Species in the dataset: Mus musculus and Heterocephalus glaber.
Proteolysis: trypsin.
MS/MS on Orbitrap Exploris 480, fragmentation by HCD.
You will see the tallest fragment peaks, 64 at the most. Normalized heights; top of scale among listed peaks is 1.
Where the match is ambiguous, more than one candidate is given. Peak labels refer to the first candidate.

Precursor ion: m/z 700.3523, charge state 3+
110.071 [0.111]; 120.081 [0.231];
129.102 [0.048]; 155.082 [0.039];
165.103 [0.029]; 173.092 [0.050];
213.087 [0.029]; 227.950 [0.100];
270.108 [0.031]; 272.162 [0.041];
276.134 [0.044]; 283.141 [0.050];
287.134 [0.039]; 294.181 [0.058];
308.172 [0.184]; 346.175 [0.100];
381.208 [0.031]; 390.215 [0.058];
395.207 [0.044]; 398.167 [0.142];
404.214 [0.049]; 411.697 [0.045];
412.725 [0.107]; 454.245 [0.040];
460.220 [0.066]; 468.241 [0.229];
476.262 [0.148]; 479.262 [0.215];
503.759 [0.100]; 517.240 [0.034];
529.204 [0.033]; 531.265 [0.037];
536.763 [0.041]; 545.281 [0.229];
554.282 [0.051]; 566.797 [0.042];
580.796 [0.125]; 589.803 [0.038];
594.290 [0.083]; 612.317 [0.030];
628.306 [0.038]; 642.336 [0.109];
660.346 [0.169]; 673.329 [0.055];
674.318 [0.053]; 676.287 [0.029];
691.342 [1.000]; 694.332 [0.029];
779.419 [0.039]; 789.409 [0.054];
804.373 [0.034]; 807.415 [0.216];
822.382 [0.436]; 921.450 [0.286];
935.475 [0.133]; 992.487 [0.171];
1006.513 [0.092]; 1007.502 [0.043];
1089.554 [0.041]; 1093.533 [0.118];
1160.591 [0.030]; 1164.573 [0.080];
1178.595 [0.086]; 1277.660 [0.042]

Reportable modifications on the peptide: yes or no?
No reportable modification.

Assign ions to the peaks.
imm H at 110.071; imm F at 120.081; y1-H2O at 129.102; int(AT-H2O) at 155.082; int(AT) at 173.092; int(PD) at 213.087; int(PDG) at 270.108; int(TAV) at 272.162; int(FQ) at 276.134; y2 at 294.181; b3 at 308.172; y6++ at 346.175; b8-H2O++ at 395.207; int(PDGQ) at 398.167; b8++ at 404.214; y7++ at 411.697; int(PSFQ) at 460.220; b9++ at 468.241; b5 at 476.262; y4 at 479.262; b10++ at 503.759; b11-H2O++ at 545.281; b11++ at 554.282; b12-H2O++ at 580.796; b12++ at 589.803; y5 at 594.290; int(PAPSFQ) at 628.306; b7-H2O at 642.336; b7 at 660.346; y6-H2O at 673.329; y6-NH3 at 674.318; y6 at 691.342; a8 at 779.419; b8-H2O at 789.409; y7-H2O at 804.373; b8 at 807.415; y7 at 822.382; y8 at 921.450; b9 at 935.475; y9 at 992.487; b10 at 1006.513; b11-H2O at 1089.554; y10 at 1093.533; b12-H2O at 1160.591; y11 at 1164.573; b12 at 1178.595; b13 at 1277.660

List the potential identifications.
IGHPAPSFQATAVMPDGQFK (99%)